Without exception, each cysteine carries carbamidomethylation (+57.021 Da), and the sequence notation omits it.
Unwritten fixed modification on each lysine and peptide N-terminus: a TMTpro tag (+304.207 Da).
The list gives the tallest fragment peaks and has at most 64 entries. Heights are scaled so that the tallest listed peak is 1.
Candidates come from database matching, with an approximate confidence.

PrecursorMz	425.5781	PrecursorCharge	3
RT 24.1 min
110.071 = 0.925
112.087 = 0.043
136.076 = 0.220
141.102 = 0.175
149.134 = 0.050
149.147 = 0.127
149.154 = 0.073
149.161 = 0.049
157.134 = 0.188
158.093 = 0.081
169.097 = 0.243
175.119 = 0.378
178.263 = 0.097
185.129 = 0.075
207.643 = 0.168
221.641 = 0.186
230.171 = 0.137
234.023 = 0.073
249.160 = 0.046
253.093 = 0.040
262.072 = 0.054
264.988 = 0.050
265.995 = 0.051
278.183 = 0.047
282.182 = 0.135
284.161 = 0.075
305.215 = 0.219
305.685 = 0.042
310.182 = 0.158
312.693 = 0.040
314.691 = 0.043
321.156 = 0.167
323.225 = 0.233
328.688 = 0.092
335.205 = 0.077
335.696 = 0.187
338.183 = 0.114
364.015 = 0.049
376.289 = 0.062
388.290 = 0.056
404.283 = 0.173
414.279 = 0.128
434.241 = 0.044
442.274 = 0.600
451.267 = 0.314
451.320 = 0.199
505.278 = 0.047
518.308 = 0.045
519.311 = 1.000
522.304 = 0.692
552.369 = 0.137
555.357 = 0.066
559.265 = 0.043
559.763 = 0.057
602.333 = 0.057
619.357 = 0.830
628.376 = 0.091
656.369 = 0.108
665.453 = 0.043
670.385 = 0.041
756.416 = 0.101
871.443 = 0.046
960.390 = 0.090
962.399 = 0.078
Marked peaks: H immonium = 110.07, R-NH3 immonium = 112.09, Y immonium = 136.08, int PA-CO = 141.10, int AL-CO = 157.13, y1-NH3 = 158.09, int PA = 169.10, y1 = 175.12, int AL = 185.13, int DH = 253.09, int PAL = 282.18, whole tag = 305.22, y5++ = 310.18, y2-NH3 = 321.16, b3++ = 328.69, y2 = 338.18, a1 = 376.29, b1 = 404.28, y3-NH3 = 434.24, y3 = 451.27, y4-NH3 = 505.28, b2 = 519.31, y4 = 522.30, y5-NH3 = 602.33, y5 = 619.36, a3 = 628.38, b3 = 656.37, y6 = 756.42, y7 = 871.44
Sequence: VDHPALYR, probability 0.99
Formula: C52[13C]7H92N14[15N]2O15
Calculated mass: 1273.7104 Da
Intensity explained: 66%
Backbone bonds with an ion: 7 of 7
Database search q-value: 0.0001
Protein's organism: Mus musculus
Observed mass: 1273.712 Da
Order not fixed by the main ion series: none

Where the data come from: Sample organism: Mus musculus. The sample: material: heart. Protein digestion was performed with trypsin. The mass spectrometer used was Orbitrap Fusion Lumos, with HCD as the fragmentation method.